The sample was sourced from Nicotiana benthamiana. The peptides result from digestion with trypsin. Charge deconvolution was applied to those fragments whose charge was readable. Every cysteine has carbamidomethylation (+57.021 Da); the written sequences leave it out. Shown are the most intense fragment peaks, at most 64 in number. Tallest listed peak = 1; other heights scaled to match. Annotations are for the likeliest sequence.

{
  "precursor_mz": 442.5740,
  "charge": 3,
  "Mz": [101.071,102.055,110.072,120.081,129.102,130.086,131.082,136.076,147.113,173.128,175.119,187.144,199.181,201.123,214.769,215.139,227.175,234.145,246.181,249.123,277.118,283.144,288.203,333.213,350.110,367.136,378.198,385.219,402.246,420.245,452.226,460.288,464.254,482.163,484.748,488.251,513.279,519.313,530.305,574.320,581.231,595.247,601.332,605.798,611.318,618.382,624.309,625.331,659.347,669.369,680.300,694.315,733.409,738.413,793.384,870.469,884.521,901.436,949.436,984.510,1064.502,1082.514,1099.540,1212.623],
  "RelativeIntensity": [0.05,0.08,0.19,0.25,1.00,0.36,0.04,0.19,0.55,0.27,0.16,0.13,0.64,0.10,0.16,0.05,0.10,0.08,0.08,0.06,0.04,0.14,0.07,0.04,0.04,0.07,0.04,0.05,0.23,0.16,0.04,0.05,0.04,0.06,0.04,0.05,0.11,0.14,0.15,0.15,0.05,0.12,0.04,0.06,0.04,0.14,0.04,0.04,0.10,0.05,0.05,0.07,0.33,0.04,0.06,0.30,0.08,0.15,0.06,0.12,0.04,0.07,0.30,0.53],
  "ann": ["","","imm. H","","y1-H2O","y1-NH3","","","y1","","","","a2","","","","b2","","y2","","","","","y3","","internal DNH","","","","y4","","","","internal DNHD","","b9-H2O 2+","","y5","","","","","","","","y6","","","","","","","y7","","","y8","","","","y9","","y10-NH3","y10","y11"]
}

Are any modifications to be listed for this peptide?
Nope.

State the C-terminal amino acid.
Lysine (K)

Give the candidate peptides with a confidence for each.
ILDNHDVVSSVK, 99%

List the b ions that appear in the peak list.
b2.